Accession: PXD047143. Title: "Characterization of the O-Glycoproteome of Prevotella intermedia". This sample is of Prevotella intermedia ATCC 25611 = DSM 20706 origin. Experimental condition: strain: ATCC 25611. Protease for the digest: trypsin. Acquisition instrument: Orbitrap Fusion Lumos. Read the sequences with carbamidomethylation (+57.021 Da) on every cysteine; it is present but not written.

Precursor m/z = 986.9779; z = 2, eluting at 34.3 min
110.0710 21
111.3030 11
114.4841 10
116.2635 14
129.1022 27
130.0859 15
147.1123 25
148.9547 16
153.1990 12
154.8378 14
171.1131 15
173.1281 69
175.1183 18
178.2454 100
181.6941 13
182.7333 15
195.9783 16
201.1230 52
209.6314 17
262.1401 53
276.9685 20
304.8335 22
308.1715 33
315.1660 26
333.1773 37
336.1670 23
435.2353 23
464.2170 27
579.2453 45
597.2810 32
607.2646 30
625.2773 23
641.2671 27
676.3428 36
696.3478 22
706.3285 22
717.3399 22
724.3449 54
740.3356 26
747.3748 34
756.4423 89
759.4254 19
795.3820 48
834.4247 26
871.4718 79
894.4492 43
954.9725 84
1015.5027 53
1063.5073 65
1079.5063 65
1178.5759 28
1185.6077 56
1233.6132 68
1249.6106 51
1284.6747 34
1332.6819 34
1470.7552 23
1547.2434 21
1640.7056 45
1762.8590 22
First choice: ASMPTHVAVGGALSVDM[+15.9949]ADK - 90%
Mods: oxidation on M17
Formula: C82H137N23O29S2
Mass error: +0.9 ppm
Matched intensity: 48%
Cleavages seen: 8 of 19
Observed mass: 1971.941 Da
Order not fixed by the main ion series: A1-H6, G10-D16
Peak labels: [(147.1123, "y1 +K"), (262.1401, "y2 +D"), (333.1773, "y3 +A"), (1079.5063, "y11"), (1178.5759, "y12 +V"), (1249.6106, "y13 +A"), (625.2773, "b6"), (724.3449, "b7 +V"), (795.3820, "b8 +A"), (894.4492, "b9 +V"), (747.3748, "b16++"), (129.1022, "y1-H2O"), (130.0859, "y1-NH3"), (315.1660, "y3-H2O"), (717.3399, "y7-CH4SO"), (1015.5027, "y11-CH4SO"), (1185.6077, "y13-CH4SO"), (1284.6747, "y14-CH4SO"), (607.2646, "b6-H2O"), (706.3285, "b7-H2O"), (597.2810, "a6"), (696.3478, "a7"), (954.9725, "precursor-CH4SO++"), (308.1715, "internal-HVA"), (336.1670, "internal-PTH"), (435.2353, "internal-PTHV"), (110.0710, "H immonium")]